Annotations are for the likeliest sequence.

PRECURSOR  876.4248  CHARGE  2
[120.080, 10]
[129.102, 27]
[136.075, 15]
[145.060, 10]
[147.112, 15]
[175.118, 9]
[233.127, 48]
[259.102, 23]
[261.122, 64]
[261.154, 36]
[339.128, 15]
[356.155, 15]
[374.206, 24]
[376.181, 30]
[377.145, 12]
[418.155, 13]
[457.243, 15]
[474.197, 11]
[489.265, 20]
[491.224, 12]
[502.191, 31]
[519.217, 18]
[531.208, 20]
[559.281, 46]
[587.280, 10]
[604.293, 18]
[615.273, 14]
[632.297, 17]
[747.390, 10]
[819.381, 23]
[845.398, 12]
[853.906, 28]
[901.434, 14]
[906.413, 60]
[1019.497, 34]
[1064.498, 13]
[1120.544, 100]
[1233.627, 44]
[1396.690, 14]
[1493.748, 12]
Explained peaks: 147.112 y1 +K, 261.154 y2 +N, 376.181 y3 +N[Deamidated], 489.265 y4 +I, 604.293 y5 +D, 819.381 y7 +SQ, 906.413 y8 +S, 1019.497 y9 +L, 1120.544 y10 +T, 1233.627 y11 +I, 1396.690 y12 +Y, 1493.748 y13 +P, 145.060 b2 +SG, 259.102 b3 +N, 356.155 b4 +P, 519.217 b5 +Y, 632.297 b6 +I, 129.102 y1-H2O, 339.128 b4-NH3, 502.191 b5-NH3, 615.273 b6-NH3, 491.224 a5, 233.127 internal-PY-CO, 261.122 internal-PY, 374.206 internal-PYI, 418.155 internal-SSQD, 136.075 imm(Y)
Peptide call: SGNPYITLSSQDIN[Deamidated]NK
Reliability: 0.95
Runners-up: SGNPYITLSSQDINN[Deamidated]K 0.05
These differ only in where the modification sits.
Mods: deamidation on N14
Formula: C74H118N20O29
Calculated mass: 1750.8374 Da
Bond coverage: 13 of 15
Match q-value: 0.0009
Residues whose order the peaks leave open: S1-G2, S10-Q11

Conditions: The sample was obtained from Mus musculus. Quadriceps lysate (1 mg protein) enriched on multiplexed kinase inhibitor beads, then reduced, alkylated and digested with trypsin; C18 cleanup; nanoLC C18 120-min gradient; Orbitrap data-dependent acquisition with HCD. Sample conditions: strain: C57BL/6J; material: quadriceps muscle; extract: multiplexed kinase inhibitor bead enrichment. The digestion used trypsin. MS instrument: Q Exactive HF | fragmentation: HCD.